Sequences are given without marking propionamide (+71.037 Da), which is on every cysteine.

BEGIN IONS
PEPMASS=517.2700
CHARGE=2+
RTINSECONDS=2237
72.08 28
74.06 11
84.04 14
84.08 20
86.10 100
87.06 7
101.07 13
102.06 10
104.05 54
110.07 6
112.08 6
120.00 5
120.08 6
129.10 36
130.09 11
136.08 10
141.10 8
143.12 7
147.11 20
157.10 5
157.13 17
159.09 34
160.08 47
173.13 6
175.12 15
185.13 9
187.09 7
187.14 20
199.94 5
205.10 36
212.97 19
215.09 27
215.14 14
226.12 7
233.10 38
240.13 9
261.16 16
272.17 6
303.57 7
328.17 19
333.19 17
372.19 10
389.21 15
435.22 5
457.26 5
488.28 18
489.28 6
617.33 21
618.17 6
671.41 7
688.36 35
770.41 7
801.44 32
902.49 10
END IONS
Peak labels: 147.11 y1; 261.16 y2; 389.21 y3; 488.28 y4; 617.33 y5; 688.36 y6; 801.44 y7; 902.49 y8; 233.10 b2; 129.10 y1-18; 130.09 y1-17; 372.19 y3-17; 215.09 b2-18; 328.17 b3-18; 205.10 a2; 157.13 int LA-28; 185.13 int LA; 187.14 int TL-28; 215.14 int TL; 72.08 imm(V); 74.06 imm(T); 84.04 imm(E-18); 84.08 imm(K-17); 86.10 imm(L/I); 87.06 imm(N); 101.07 imm(Q); 102.06 imm(E); 104.05 imm(M)
ID: MTLAEVQNK (0.99)
Molecular formula: C43H76N12O15S
Calculated monoisotopic mass: 1032.5274 Da
Share of listed intensity explained: 71%
Bonds covered: 8 of 8
Neutral mass: 1032.525 Da
Order not fixed by the main ion series: none

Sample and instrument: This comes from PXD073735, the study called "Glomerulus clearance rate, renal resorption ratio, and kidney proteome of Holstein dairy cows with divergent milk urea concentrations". Organism: Bos taurus. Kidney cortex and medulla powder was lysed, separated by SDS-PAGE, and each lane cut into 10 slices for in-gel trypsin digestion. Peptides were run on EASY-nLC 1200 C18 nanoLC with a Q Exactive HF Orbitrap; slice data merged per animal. Sample conditions: strain: German Holstein; material: kidney cortex and medulla; medium: total mixed ration, 15% crude protein. Proteolytic enzyme: trypsin. Recorded on Q Exactive HF.